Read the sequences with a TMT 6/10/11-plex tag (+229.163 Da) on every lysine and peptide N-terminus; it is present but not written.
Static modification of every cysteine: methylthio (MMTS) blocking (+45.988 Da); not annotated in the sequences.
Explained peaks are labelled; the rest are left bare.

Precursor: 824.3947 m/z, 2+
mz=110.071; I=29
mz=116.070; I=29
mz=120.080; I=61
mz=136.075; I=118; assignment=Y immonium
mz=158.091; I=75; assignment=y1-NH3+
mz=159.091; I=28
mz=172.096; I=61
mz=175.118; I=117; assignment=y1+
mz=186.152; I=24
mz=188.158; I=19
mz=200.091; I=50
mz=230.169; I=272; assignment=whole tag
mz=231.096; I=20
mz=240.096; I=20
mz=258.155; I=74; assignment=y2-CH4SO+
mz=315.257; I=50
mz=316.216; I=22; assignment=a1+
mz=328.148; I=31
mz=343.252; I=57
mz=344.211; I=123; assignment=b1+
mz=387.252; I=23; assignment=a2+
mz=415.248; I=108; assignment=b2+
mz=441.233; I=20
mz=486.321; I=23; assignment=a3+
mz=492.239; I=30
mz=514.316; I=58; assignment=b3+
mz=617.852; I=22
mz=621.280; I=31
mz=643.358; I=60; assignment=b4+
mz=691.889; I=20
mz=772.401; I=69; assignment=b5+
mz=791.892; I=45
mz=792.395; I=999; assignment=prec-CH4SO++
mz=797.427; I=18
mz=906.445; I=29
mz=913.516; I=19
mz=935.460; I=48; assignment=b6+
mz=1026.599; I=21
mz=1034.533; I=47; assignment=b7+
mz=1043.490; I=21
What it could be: {"NAVEEYVYEM[Oxidation]R": 0.99}
Elemental formula: C69[13C]4H111N16[15N]O24S; Calculated mass: 1646.7813 Da; Precursor error: -3.9 ppm; Share of listed intensity explained: 75%; Cleavages seen: 8 of 10; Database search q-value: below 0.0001; Precursor neutral mass: 1646.775 Da
Likely also present: LAEQELIETSER, charge 2, m/z 823.94; its peaks: y4+ 492.239, y5+ 621.280, b6+ 913.516, b7+ 1026.599

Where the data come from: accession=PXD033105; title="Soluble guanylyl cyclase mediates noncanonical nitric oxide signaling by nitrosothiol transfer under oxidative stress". Species listed for the study: Mus musculus and Rattus norvegicus. The proteins had been digested by trypsin. Instrument = Q Exactive HF.